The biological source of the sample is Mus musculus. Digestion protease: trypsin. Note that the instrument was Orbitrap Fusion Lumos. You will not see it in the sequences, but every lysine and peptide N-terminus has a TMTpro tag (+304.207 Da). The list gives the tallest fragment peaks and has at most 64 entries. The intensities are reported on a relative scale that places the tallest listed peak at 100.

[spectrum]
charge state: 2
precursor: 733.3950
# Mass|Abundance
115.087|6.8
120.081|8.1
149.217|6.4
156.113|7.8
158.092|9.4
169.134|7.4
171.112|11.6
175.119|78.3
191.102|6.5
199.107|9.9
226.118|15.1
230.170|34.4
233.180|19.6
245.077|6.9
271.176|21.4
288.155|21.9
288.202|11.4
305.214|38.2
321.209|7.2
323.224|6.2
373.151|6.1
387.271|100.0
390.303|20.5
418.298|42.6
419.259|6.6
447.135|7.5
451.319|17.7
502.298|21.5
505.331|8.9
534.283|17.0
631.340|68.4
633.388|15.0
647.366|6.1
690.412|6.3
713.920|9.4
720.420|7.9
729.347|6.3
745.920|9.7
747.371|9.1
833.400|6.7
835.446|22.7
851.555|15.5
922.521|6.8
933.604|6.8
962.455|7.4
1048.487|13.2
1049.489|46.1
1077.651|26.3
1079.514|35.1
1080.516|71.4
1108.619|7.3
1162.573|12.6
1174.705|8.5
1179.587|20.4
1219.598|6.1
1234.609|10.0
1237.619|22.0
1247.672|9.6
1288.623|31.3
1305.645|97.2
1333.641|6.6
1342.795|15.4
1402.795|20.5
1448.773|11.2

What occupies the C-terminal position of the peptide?
R (arginine).

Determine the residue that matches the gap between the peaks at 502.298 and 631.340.
The observed gap, 129.042, agrees with the residue mass of glutamate (E), 129.043.

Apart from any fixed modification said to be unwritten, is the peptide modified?
Modifications to report: none.

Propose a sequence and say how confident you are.
LSQSDEDVIR (0.99)

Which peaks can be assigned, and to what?
158.092 y1-17; 175.119 y1; 271.176 y2-17; 288.202 y2; 305.214 cleaved tag; 387.271 y3; 390.303 a1; 418.298 b1; 447.135 int. SDED; 502.298 y4; 505.331 b2; 631.340 y5; 633.388 b3; 720.420 b4; 833.400 y7; 835.446 b5; 1048.487 y9; 1079.514 b7

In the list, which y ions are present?
y1, y2, y3, y4, y5, y7 and y9.

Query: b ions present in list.
b1, b2, b3, b4, b5 and b7.

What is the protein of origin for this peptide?
WD repeat-containing protein 26 (Wdr26, Q8C6G8), residues 100 to 109.